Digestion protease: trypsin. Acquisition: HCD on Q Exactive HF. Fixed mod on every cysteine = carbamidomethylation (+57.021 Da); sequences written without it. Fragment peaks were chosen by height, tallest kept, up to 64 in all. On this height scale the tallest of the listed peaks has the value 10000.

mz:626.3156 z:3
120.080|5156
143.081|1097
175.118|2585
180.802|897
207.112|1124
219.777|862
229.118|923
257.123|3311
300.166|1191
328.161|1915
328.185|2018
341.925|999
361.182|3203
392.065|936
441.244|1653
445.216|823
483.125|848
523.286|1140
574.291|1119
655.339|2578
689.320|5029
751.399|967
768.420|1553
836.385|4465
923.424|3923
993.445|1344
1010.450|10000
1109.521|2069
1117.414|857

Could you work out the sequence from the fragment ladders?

A neutral mass of 1875.925 Da follows from the precursor at m/z 626.3156 with charge 3+.

Here is the y series, read from the C-terminus and starting from water plus a proton (19.018):
y1 175.118: +156.100 = R
y 361.182: +186.064 = possibly W, or A + D, or E + G (order not shown)
y 574.291: +213.109 = possibly G + R, or N + V (order not shown)
y 689.320: +115.029 = D
y 836.385: +147.065 = F
y 923.424: +87.039 = S
y 1010.450: +87.026 = S
y 1109.521: +99.071 = V
Remaining mass between the last y ion and MH+: 767.41 = an unassigned stretch

b ladder (N-terminus first), start = proton (1.007):
b2 143.081: +142.074 = a mass that would fit A + A
b3 257.123: +114.042 = N
b4 328.161: +71.038 = A
b5 441.244: +113.083 = L/I
b7 655.339: +214.095 = possibly D + V (order not shown)
b8 768.420: +113.081 = L/I

Together the steps give <gap 142.074>NAL<gap 214.095>LVSSFD<gap 213.109><gap 186.064>R, with each open stretch written as its mass. L is written for L/I.

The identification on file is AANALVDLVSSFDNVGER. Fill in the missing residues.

142.074 = AA (calculated 142.074)
214.095 = VD (calculated 214.095)
213.109 = NV (calculated 213.111)
186.064 = GE (calculated 186.064)
The peptide's calculated mass is 1875.933 Da.

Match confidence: confident
Annotation: 120.080 F immonium, 143.081 b2+, 175.118 y1+, 229.118 DL internal, 257.123 b3+, 300.166 a4+, 328.161 b4+, 328.185 LVD internal, 361.182 y3+, 441.244 b5+, 523.286 b6-NH3+, 574.291 y5+, 655.339 b7+, 689.320 y6+, 751.399 b8-NH3+, 768.420 b8+, 836.385 y7+, 923.424 y8+, 1010.450 y9+, 1109.521 y10+